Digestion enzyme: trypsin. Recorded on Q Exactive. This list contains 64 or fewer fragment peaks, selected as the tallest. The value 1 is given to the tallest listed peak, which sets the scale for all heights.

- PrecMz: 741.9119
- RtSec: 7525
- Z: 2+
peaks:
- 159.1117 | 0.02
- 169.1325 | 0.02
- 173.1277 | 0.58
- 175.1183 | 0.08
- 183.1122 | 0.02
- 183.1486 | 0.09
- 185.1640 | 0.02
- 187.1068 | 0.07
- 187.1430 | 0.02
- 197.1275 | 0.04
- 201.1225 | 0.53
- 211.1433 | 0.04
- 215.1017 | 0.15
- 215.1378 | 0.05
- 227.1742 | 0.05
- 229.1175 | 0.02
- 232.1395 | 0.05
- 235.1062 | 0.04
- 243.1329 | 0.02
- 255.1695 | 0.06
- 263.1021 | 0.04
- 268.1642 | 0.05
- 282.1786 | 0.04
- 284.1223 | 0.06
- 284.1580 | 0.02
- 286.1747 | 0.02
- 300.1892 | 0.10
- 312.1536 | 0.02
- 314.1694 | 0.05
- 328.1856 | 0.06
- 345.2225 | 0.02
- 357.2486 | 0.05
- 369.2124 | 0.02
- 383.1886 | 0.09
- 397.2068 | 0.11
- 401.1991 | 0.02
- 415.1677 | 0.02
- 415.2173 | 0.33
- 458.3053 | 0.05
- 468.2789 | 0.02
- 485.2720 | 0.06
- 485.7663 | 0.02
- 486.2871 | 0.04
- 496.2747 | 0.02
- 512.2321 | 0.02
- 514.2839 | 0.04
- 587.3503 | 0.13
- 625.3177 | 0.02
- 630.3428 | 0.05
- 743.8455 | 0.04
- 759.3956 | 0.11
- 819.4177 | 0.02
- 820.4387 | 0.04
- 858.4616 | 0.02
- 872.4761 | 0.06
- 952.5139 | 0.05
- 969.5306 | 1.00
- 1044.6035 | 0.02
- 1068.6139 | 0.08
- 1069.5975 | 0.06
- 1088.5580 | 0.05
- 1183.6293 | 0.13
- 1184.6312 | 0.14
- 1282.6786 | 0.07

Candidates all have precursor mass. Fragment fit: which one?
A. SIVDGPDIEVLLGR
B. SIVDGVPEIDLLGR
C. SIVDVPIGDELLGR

The answer is C. Matched ions (b and y): 10 for A, 10 for B and 15 for C.

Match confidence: almost certain, 99%
Interpreted peaks: 169.1325 -> internal VP-CO, 173.1277 -> a2, 175.1183 -> y1, 183.1122 -> b2-H2O, 183.1486 -> internal PI-CO, 187.1068 -> internal VD-CO, 197.1275 -> internal VP, 201.1225 -> b2, 211.1433 -> internal PI, 215.1017 -> internal VD, 215.1378 -> internal EL-CO, 227.1742 -> internal LL, 232.1395 -> y2, 243.1329 -> internal EL, 268.1642 -> internal PIG, 282.1786 -> b3-H2O, 300.1892 -> b3, 312.1536 -> internal DVP, 314.1694 -> internal VDV, 328.1856 -> internal IVD, 345.2225 -> y3, 383.1886 -> internal PIGD, 397.2068 -> b4-H2O, 415.2173 -> b4, 458.3053 -> y4, 485.2720 -> y9^2, 486.2871 -> a5, 496.2747 -> b5-H2O, 512.2321 -> internal PIGDE, 514.2839 -> b5, 587.3503 -> y5, 625.3177 -> internal PIGDEL, 759.3956 -> y7, 872.4761 -> y8, 952.5139 -> y9-NH3, 969.5306 -> y9, 1183.6293 -> y11, 1184.6312 -> y11+i, 1282.6786 -> y12